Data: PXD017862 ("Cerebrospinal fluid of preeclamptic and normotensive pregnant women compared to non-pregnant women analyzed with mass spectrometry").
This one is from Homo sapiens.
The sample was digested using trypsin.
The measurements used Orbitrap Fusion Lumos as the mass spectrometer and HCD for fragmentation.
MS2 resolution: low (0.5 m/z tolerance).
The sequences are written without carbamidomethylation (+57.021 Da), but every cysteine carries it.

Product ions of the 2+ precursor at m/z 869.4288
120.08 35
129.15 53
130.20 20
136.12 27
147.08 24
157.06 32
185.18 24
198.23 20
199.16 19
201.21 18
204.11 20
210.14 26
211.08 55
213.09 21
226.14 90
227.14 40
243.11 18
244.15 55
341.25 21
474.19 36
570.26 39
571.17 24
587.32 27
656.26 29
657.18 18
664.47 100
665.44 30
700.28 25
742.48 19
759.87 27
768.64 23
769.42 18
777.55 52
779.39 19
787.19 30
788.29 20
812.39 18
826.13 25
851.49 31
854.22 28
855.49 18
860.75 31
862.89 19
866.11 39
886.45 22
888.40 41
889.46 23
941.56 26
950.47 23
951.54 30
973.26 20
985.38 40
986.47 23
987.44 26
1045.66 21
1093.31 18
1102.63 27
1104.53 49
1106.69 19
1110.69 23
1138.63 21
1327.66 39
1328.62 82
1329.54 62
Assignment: ALPQ(deam)PQN(deam)VTSLLGCTH (prob. 0.45); else ALPQPQ(deam)N(deam)VTSLLGCTH (prob. 0.30); else ALPQ(deam)PQ(deam)NVTSLLGCTH (prob. 0.20)
The site of the modification is ambiguous.
From protein: Hemopexin (HPX, P02790) | Location: 447-462 | Organism: Homo sapiens
Ions assigned for the first candidate:
120.08 35 ?
129.15 53 ?
130.20 20 ?
136.12 27 ?
147.08 24 ?
157.06 32 a2
185.18 24 b2
198.23 20 ?
199.16 19 ?
201.21 18 ?
204.11 20 ?
210.14 26 ?
211.08 55 ?
213.09 21 ?
226.14 90 ?
227.14 40 ?
243.11 18 ?
244.15 55 ?
341.25 21 ?
474.19 36 y4
570.26 39 ?
571.17 24 ?
587.32 27 y5
656.26 29 ?
657.18 18 ?
664.47 100 y12++
665.44 30 ?
700.28 25 y6
742.48 19 ?
759.87 27 ?
768.64 23 ?
769.42 18 ?
777.55 52 y14++
779.39 19 ?
787.19 30 ?
788.29 20 ?
812.39 18 ?
826.13 25 ?
851.49 31 ?
854.22 28 ?
855.49 18 ?
860.75 31 p-H2O++
862.89 19 ?
866.11 39 ?
886.45 22 ?
888.40 41 y8
889.46 23 y8 M+1
941.56 26 ?
950.47 23 ?
951.54 30 b9
973.26 20 ?
985.38 40 ?
986.47 23 ?
987.44 26 y9
1045.66 21 ?
1093.31 18 ?
1102.63 27 y10
1104.53 49 ?
1106.69 19 ?
1110.69 23 ?
1138.63 21 ?
1327.66 39 y12
1328.62 82 ?
1329.54 62 ?